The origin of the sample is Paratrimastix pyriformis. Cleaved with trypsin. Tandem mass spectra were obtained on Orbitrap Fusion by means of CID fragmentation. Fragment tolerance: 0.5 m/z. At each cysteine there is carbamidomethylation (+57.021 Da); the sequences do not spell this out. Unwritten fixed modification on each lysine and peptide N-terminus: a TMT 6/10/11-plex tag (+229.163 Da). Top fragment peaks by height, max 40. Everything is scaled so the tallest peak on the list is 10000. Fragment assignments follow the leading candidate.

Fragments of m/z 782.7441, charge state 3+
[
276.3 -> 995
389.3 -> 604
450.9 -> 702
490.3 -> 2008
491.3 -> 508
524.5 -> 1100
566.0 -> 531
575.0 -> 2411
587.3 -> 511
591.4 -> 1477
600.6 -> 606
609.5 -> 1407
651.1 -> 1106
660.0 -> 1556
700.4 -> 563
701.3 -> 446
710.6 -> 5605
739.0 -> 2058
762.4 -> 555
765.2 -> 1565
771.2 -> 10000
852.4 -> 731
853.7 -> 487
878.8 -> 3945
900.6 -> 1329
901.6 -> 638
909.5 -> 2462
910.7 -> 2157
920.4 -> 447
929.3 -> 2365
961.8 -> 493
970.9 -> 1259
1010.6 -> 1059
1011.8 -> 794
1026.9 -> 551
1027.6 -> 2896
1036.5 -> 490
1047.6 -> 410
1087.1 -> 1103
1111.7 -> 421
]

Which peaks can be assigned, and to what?
276.3 y_2 +TR, 389.3 y_3 +I, 490.3 y_4 +T, 591.4 y_5 +T, 852.4 y_7 +NF, 909.5 y_8 +G, 1010.6 y_9 +T, 1111.7 y_10 +T, 587.3 b_4, 700.4 b_5 +L, 900.6 b_7 +AE, 1047.6 b_8 +F, 524.5 b_8++, 575.0 b_9++ +T, 878.8 b_15++, 1036.5 b_18++ +TTI, 609.5 b_10-H2O++, 660.0 b_11-H2O++, 710.6 b_12-H2O++, 739.0 b_13-H2O++, 491.3 y_4 isotope, 901.6 b_7 isotope, 1011.8 y_9 isotope

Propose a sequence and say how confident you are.
  GSNVLAEFTSTTGNFTTITR (prob. 99%)

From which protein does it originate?
Vesicle-associated membrane protein 7B (PAPYR_5991, A0ABQ8UK34), residues 11 to 30.

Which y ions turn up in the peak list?
y2, y3, y4, y5, y7, y8, y9 and y10.